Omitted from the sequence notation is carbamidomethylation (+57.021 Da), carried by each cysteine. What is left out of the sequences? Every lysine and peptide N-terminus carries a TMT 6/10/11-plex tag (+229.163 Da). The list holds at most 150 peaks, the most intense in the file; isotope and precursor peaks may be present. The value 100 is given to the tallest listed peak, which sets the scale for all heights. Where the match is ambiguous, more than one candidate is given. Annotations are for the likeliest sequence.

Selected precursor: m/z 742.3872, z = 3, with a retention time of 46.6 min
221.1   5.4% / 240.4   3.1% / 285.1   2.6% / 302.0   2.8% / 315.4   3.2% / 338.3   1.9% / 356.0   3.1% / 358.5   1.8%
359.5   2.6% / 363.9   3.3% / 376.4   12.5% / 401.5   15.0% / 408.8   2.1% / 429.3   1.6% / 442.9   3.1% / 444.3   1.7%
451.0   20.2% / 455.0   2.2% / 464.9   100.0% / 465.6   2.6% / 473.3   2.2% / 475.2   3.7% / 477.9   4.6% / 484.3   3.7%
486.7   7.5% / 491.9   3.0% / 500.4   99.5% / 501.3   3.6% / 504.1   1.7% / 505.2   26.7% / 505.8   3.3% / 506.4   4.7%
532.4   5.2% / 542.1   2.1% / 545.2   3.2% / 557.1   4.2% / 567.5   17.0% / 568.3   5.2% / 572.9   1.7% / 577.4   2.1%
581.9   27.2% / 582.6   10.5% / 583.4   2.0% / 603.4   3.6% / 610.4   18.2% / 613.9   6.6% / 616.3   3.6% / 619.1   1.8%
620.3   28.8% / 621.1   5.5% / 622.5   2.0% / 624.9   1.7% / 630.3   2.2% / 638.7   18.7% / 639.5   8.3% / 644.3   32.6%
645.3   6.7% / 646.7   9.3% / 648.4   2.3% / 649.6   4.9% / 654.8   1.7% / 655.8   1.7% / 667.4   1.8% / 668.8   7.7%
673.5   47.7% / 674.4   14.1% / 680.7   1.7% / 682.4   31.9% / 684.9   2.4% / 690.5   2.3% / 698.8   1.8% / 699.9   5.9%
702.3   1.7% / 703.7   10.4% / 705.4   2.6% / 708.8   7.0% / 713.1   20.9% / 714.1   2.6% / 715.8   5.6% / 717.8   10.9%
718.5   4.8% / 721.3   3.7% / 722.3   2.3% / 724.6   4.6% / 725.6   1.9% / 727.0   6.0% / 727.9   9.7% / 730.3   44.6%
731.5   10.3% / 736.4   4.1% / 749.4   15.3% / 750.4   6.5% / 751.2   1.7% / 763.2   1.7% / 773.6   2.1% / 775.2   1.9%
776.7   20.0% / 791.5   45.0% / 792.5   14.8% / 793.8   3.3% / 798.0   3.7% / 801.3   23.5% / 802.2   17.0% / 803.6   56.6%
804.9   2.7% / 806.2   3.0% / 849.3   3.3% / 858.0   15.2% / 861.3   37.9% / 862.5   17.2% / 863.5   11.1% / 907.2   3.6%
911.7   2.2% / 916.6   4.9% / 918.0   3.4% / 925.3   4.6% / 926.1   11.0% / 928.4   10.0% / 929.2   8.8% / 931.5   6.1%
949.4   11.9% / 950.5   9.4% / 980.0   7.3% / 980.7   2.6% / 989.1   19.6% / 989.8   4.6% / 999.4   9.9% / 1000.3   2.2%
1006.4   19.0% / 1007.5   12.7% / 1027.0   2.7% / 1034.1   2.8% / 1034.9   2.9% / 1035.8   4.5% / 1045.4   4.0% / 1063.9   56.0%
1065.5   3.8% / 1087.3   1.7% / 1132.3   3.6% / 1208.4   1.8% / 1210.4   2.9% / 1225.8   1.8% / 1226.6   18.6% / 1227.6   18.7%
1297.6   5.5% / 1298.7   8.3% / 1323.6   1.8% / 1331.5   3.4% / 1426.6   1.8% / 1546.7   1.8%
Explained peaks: b6^2 at 464.9, b7^2 at 500.4, b13^2 at 803.6, b11-18^2 at 673.5, b5 or y12^2 at 791.5, b14^2 at 861.3, b4 at 644.3, b11^2 at 682.4, y3 at 620.3, b8^2 at 581.9, y2 at 505.2, y7 at 1006.4, b10^2 at 638.7, y9 at 1226.6, b9^2 at 610.4, y5 at 862.5, y4 at 749.4, y7 M+1 at 1007.5, y1 at 376.4, y6 at 949.4, y5 M+1 at 863.5, y11^2 at 717.8, b6 at 928.4, b7 at 999.4, b4 M+1 at 645.3, y9^2 at 613.9, y4 M+1 at 750.4, y6-18 at 931.5, y10 at 1297.6, y8^2 at 532.4, b3 at 545.2, b7 M+1 at 1000.3
Best hit: ESVVFHAYGGSLEDEK (confidence 99%)
PTMs: only the fixed ones
Calculated monoisotopic mass: 2224.1418 Da
Mass error: -0.9 ppm
Bond coverage: 13 of 15
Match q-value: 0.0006
Protein match: Serine/threonine-protein kinase RIO3 (Riok3, Q9DBU3)
Residues: 262-277

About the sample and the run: Species in the dataset: Homo sapiens and Mus musculus. Sample conditions: material: sorted blood reticulocytes; method: TMT multiplexed, SPS-MS3 with FAIMS; fraction: BPRP fraction 12. Proteolysis: trypsin. The spectra were recorded with CID fragmentation. Fragment masses are of low resolution, good to about 0.5 m/z.